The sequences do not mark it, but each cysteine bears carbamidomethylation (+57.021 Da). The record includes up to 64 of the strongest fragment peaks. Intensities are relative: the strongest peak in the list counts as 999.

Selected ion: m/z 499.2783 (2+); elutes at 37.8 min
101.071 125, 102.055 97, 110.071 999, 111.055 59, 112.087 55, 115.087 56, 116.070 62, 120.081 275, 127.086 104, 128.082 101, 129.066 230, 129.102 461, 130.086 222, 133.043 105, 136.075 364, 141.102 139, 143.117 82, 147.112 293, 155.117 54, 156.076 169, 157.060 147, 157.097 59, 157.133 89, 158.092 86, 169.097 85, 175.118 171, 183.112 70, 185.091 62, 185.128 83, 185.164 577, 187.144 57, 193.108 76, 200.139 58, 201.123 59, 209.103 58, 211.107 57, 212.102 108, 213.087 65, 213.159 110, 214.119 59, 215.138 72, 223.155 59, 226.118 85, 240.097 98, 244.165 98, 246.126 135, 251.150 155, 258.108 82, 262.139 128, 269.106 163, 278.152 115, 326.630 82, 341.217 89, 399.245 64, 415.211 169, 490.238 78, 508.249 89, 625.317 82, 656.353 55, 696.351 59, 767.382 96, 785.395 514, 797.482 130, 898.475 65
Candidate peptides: {"VIEQLHMK": 0.99}
PTMs: none
Intensity explained: 45%
Cleavages seen: 6 of 7
Source protein: 2,3-bisphosphoglycerate-independent phosphoglycerate mutase (ipgm-1, Q4VWF8)
Organism: Brugia malayi
Neutral mass: 996.542 Da
Identified fragments:
101.071 125 <Q immonium>, 102.055 97 <E immonium>, 110.071 999 <H immonium>, 111.055 59 <unknown>, 112.087 55 <unknown>, 115.087 56 <unknown>, 116.070 62 <unknown>, 120.081 275 <unknown>, 127.086 104 <unknown>, 128.082 101 <unknown>, 129.066 230 <unknown>, 129.102 461 <y1-H2O+>, 130.086 222 <y1-NH3+>, 133.043 105 <unknown>, 136.075 364 <unknown>, 141.102 139 <unknown>, 143.117 82 <unknown>, 147.112 293 <y1+>, 155.117 54 <unknown>, 156.076 169 <unknown>, 157.060 147 <unknown>, 157.097 59 <unknown>, 157.133 89 <unknown>, 158.092 86 <unknown>, 169.097 85 <unknown>, 175.118 171 <unknown>, 183.112 70 <unknown>, 185.091 62 <unknown>, 185.128 83 <unknown>, 185.164 577 <a2+>, 187.144 57 <unknown>, 193.108 76 <unknown>, 200.139 58 <unknown>, 201.123 59 <unknown>, 209.103 58 <unknown>, 211.107 57 <unknown>, 212.102 108 <unknown>, 213.087 65 <unknown>, 213.159 110 <b2+>, 214.119 59 <unknown>, 215.138 72 <unknown>, 223.155 59 <unknown>, 226.118 85 <unknown>, 240.097 98 <unknown>, 244.165 98 <unknown>, 246.126 135 <unknown>, 251.150 155 <unknown>, 258.108 82 <unknown>, 262.139 128 <unknown>, 269.106 163 <unknown>, 278.152 115 <y2+>, 326.630 82 <unknown>, 341.217 89 <unknown>, 399.245 64 <unknown>, 415.211 169 <y3+>, 490.238 78 <unknown>, 508.249 89 <EQLH internal>, 625.317 82 <unknown>, 656.353 55 <y5+>, 696.351 59 <unknown>, 767.382 96 <y6-H2O+>, 785.395 514 <y6+>, 797.482 130 <unknown>, 898.475 65 <y7+>

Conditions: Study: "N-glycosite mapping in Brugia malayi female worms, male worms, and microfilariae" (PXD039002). The sample comes from Brugia malayi. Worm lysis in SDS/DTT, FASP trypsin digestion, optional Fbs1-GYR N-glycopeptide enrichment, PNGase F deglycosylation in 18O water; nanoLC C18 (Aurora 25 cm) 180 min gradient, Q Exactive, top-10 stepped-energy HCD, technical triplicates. Sample conditions: material: microfilariae; time: microfilariae; treatment: PNGase F deglycosylation in 18O water; extract: total tryptic peptides (no enrichment). Cleavage enzyme: trypsin. Instrument and fragmentation method: Q Exactive, HCD.